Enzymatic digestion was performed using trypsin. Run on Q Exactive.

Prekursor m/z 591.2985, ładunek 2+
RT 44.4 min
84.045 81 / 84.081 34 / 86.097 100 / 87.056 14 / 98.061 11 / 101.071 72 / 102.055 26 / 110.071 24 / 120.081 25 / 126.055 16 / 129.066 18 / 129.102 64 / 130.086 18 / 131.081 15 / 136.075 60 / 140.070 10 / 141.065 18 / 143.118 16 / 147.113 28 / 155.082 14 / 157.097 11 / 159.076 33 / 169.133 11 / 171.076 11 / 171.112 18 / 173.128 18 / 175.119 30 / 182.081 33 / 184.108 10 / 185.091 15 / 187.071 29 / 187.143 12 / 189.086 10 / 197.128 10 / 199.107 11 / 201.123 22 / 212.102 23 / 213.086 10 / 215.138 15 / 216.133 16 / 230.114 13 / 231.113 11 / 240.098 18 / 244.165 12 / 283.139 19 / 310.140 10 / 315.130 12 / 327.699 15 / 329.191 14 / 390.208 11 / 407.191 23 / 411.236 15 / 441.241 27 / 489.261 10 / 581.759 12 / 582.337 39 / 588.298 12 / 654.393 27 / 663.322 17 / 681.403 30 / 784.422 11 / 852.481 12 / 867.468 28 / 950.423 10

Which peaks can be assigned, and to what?
mz,ion
175.12,y1+
329.19,y3+
582.34,y6+
681.40,y7+
867.47,y9+
187.07,b2+
315.13,b3+
411.24,y4-NH3+
489.26,y10-H2O++
159.08,a2+
84.05,immonium E-H2O
101.07,immonium Q
102.06,immonium E

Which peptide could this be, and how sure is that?
GEQGEVGPVGPR
P(correct): 99%
Runners-up: none in contention

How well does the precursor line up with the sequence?
Calculated m/z 591.2991 implies an error of -1.0 ppm.